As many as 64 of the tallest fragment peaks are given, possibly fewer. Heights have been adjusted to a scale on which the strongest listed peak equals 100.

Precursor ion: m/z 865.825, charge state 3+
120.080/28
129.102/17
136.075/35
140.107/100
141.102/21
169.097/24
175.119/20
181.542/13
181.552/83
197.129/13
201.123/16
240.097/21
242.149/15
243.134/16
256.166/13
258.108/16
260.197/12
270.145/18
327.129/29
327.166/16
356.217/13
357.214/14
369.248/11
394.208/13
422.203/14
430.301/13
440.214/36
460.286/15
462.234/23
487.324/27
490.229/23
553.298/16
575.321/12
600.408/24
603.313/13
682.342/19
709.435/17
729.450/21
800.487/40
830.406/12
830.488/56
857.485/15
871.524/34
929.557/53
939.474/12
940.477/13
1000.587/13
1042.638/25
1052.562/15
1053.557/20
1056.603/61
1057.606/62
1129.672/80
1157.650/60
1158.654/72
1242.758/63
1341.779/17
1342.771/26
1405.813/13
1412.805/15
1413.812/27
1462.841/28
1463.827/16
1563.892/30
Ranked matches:
  EQSILELGSLLAK[+56.0262]TGQAAELGGLLK (prob. 90%)
Mods: propionylation on K13; Elemental formula: C115H199N29O38; Calculated mass: 2594.4531 Da; Bond coverage: 12 of 24; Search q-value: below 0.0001; Protein: 26S proteasome non-ATPase regulatory subunit 11 (PSMD11, O00231); Protein positions: 47-71
Assigned peaks:
y1-H2O	129.102
b2-H2O	240.097
b2	258.108
y2	260.197
b3-H2O	327.129
ILE internal	356.217
AK[+56.0262]T internal	357.214
LAK[+56.0262] internal	369.248
y4	430.301
b4-H2O	440.214
y5	487.324
b5-H2O	553.298
y6	600.408
b6-H2O	682.342
y7	729.450
y8	800.487
y9	871.524
b9-H2O	939.474
b9-H2O isotope	940.477
b10-H2O	1052.562
y11	1056.603
y11 isotope	1057.606
y12	1157.650
y12 isotope	1158.654
y13	1341.779
y13 isotope	1342.771
y14	1412.805

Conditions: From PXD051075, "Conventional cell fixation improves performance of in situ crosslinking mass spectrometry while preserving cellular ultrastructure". Species listed for the study: Escherichia coli and Homo sapiens. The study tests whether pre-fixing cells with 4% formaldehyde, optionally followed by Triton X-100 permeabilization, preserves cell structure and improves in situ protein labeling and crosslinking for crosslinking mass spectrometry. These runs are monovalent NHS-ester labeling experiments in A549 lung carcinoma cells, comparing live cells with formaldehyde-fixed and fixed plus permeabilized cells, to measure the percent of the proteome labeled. The peptides come from proteins digested with trypsin. Spectra were recorded on Orbitrap Eclipse using HCD fragmentation.